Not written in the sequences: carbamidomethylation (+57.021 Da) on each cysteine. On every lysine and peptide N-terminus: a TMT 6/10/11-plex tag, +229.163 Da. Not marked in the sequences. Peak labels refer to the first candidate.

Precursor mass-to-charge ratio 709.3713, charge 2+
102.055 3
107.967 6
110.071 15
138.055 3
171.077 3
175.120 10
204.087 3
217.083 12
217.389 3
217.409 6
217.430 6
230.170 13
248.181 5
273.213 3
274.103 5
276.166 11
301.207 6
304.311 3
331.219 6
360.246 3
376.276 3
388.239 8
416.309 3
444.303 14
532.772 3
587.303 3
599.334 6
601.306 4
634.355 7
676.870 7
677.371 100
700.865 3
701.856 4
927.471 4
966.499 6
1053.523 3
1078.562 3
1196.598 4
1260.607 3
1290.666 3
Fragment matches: y1 (175.120), y2 (276.166), b1 (301.207), b2 (388.239), b4 (599.334), y9-CH4SO (966.499), a1 (273.213), a2 (360.246), precursor-CH4SO²⁺ (677.371), imm(E) (102.055), whole tag (230.170)
Ranked matches: {"ASPNPVAM(ox)ETR": "secure, 99%"}
PTMs: oxidation on M8; Formula: C56[13C]4H101N16[15N]O20S; Calculated monoisotopic mass: 1416.7234 Da; Error: +3.3 ppm; Explained intensity: 53%; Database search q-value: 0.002; Protein match: Sin3A associated protein 130 (Sap130, A0ABK0MAF5); Taxon: Rattus norvegicus; Order not fixed by the main ion series: P3-N4, P5-E9

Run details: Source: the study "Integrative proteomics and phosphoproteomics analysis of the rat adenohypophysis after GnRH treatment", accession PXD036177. Derived from Rattus norvegicus. Proteolytic enzyme: trypsin. The fragmentation method was HCD, and the measurements were made on Q Exactive HF.